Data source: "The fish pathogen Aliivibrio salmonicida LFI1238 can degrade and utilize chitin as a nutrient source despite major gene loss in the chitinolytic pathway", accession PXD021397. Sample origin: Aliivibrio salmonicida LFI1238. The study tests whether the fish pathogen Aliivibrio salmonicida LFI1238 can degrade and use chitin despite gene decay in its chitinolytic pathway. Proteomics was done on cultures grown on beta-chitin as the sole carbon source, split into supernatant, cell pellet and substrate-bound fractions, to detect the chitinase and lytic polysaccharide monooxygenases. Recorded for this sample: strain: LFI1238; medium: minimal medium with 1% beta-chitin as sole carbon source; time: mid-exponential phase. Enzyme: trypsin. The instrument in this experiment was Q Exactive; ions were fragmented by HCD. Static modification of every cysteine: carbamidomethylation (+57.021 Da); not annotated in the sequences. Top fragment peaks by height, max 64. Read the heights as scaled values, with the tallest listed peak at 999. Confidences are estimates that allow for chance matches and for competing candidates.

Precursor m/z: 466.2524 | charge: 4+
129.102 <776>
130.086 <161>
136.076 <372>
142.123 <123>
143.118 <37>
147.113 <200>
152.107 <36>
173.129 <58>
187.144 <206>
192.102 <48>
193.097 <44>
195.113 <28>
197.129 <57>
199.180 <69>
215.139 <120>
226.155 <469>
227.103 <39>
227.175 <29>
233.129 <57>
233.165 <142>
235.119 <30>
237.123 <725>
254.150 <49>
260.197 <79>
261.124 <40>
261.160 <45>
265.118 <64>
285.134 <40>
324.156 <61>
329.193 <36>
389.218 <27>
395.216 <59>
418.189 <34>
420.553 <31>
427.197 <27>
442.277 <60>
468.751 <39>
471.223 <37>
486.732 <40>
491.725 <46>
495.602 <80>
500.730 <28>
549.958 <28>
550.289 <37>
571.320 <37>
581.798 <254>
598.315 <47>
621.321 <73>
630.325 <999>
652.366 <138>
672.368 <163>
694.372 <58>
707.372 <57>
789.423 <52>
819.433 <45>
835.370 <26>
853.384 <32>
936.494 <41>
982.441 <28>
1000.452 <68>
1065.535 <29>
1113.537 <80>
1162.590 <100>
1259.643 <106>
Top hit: ITYPKPPEFHGTSFLK
P(correct): 99%
Modified residues: none; Molecular formula: C90H132N20O23; Error: +1.6 ppm; Explained intensity: 81%; Bond coverage: 11 of 15; Protein match: Exported protein (VSAL_II0361, B6EQY5); Location: 183-198; Taxon: Aliivibrio salmonicida; Order not fixed by the main ion series: I1-T2, G11-F14
What each peak is:
y1-H2O: 129.102
y1-NH3: 130.086
imm(Y): 136.076
y1: 147.113
a2: 187.144
int(PP): 195.113
b2-H2O: 197.129
b2: 215.139
int(PK): 226.155
int(PE): 227.103
int(YP-CO): 233.129
int(FL-CO): 233.165
int(TY-CO): 237.123
y2: 260.197
int(YP): 261.124
int(FL): 261.160
int(TY): 265.118
int(FH): 285.134
int(PPE): 324.156
int(YPK): 389.218
y7(2+): 395.216
y11(3+): 420.553
y8(2+): 468.751
int(PPEF): 471.223
y13(3+): 495.602
y14(3+): 549.958
y14(3+) iso1: 550.289
y10(2+): 581.798
y11-H2O(2+): 621.321
y11(2+): 630.325
y6: 652.366
y12(2+): 694.372
y7: 789.423
y8: 936.494
y9: 1065.535
y10: 1162.590
y11: 1259.643